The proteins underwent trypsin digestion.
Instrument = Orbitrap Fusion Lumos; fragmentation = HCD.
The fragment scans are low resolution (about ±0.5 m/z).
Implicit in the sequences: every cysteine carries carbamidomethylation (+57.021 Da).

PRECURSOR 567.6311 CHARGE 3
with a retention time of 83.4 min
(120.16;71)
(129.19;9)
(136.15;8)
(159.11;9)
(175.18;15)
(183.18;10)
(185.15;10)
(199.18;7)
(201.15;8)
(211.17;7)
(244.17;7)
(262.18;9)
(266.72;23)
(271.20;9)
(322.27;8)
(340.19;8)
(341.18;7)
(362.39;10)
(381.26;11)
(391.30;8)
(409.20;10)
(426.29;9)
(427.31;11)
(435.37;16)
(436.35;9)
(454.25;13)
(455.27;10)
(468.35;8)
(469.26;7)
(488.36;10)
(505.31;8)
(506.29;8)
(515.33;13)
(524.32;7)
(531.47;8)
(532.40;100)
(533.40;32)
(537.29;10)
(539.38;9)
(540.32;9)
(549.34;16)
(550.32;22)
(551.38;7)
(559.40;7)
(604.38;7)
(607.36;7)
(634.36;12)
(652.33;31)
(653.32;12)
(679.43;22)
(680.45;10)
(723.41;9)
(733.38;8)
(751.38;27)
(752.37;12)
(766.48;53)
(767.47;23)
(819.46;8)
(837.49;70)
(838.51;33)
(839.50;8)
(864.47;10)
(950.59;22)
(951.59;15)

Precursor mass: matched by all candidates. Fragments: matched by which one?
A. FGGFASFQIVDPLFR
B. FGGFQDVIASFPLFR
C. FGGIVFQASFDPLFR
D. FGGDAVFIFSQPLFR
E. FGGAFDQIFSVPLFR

FGGFQDVIASFPLFR, listed as B. Ion matches (b and y): 7 for A, 16 for B, 7 for C, 6 for D and 7 for E.

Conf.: almost certain, 99%
Fragment assignments: 175.18 is y1, 322.27 is y2, 435.37 is y3, 532.40 is y4, 266.72 is y4(2+), 679.43 is y5, 766.48 is y6, 837.49 is y7, 950.59 is y8, 262.18 is b3, 409.20 is b4, 537.29 is b5, 652.33 is b6, 751.38 is b7, 864.47 is b8, 468.35 is b9(2+), 515.33 is y4-NH3, 244.17 is b3-H2O, 391.30 is b4-H2O, 733.38 is b7-H2O, 381.26 is a4, 120.16 is imm(F), 533.40 is y4+i, 653.32 is b6+i, 680.45 is y5+i, 752.37 is b7+i, 767.47 is y6+i, 838.51 is y7+i, 951.59 is y8+i